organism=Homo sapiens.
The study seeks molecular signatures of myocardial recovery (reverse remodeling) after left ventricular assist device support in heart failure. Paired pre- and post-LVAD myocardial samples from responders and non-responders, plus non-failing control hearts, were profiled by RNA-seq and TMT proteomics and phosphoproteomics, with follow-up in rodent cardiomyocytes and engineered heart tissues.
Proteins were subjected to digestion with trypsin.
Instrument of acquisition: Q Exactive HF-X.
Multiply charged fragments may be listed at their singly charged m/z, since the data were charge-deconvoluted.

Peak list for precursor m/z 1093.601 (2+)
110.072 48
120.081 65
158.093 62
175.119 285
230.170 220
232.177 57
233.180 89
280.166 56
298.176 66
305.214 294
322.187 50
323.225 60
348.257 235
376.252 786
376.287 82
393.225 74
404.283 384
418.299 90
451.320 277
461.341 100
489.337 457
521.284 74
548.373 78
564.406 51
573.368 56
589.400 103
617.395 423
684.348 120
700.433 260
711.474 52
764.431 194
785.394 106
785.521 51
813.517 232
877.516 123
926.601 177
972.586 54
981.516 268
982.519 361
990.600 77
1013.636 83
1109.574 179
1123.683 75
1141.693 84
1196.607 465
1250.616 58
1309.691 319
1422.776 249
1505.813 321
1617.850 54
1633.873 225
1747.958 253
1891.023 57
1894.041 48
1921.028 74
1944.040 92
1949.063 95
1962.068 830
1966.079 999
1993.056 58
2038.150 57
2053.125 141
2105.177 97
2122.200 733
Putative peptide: [TMTpro]-ALQM[Oxidation]LLSQPVTYQAFR
Conf.: 0.99
Formula: C93[13C]7H161N23[15N]2O27S
Calculated monoisotopic mass: 2185.1890 Da
Intensity explained: 54%
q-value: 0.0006
Source protein: Bcl-2-like protein 13 (BCL2L13, Q9BXK5)
Position in protein: 122-137
Protein's organism: Homo sapiens
Observed mass: 2185.187 Da
Assignments:
Imm-F: 120.081
y1-NH3: 158.093
y1: 175.119
int(PVT-H2O): 280.166
int(PVT): 298.176
intact tag: 305.214
y2: 322.187
a1: 348.257
b1: 376.252
y3: 393.225
a2: 461.341
b2: 489.337
y4: 521.284
a3: 589.400
b3: 617.395
y5: 684.348
b4-CH4SO: 700.433
b4: 764.431
y6: 785.394
b5-CH4SO: 813.517
b5: 877.516
b6-CH4SO: 926.601
b6-H2O: 972.586
y8: 981.516
b6: 990.600
b7-CH4SO: 1013.636
y9: 1109.574
b8-CH4SO: 1141.693
y10: 1196.607
y11: 1309.691
y12: 1422.776
y13-CH4SO: 1505.813
y14-CH4SO: 1633.873